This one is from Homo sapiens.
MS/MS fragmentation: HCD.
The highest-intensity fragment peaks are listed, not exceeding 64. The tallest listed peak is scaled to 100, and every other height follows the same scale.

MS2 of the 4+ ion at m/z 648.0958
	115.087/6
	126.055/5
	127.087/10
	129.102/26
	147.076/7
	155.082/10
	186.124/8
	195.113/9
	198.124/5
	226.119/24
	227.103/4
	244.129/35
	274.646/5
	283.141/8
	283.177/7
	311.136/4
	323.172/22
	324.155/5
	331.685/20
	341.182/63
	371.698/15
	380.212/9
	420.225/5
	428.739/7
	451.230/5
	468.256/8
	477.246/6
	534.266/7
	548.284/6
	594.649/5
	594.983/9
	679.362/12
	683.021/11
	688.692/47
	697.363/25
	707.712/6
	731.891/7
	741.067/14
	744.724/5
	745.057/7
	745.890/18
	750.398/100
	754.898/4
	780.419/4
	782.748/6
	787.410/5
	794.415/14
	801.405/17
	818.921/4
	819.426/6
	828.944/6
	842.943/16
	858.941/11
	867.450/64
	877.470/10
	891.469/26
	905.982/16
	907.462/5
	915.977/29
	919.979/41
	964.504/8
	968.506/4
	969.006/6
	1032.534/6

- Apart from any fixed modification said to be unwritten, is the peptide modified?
  No reportable modification.

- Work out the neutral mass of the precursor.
  2588.354 Da; that is (m/z − 1.00728) times 4.

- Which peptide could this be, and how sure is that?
  1) GKPQGPPPPPQGGRPHRPPQGQPPQ: 0.99

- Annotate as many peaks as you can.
  127.087 = internal GP-CO, 147.076 = y1, 155.082 = internal GP, 186.124 = b2, 195.113 = internal PP, 226.119 = b5-NH3(2+), 227.103 = y2-NH3, 244.129 = y2, 274.646 = b6-NH3(2+), 283.141 = internal PQG, 283.177 = b3, 323.172 = b7-NH3(2+), 324.155 = y3-NH3, 331.685 = b7(2+), 341.182 = y3, 371.698 = b8-NH3(2+), 380.212 = b8(2+), 420.225 = b9-NH3(2+), 428.739 = b9(2+), 451.230 = b5-NH3, 468.256 = b5, 477.246 = internal PQGPP, 534.266 = internal PPPQGG, 548.284 = b6-NH3, 707.712 = b21(3+), 750.398 = b22(3+), 754.898 = y14(2+), 782.748 = b23(3+), 818.921 = y15(2+), 819.426 = y15(2+) 13C, 858.941 = y16-NH3(2+), 867.450 = y16(2+), 907.462 = y17-NH3(2+), 915.977 = y17(2+), 964.504 = y18(2+)

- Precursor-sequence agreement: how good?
  Theoretical m/z = 648.0941, thus error = +2.6 ppm.

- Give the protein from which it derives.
  Basic salivary proline-rich protein 3 (PRB3, Q04118), residues 327 to 351.

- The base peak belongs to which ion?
  m/z 750.398, ion b22(3+), the first 22 residues (GKPQGPPPPPQGGRPHRPPQGQ), charge 3+.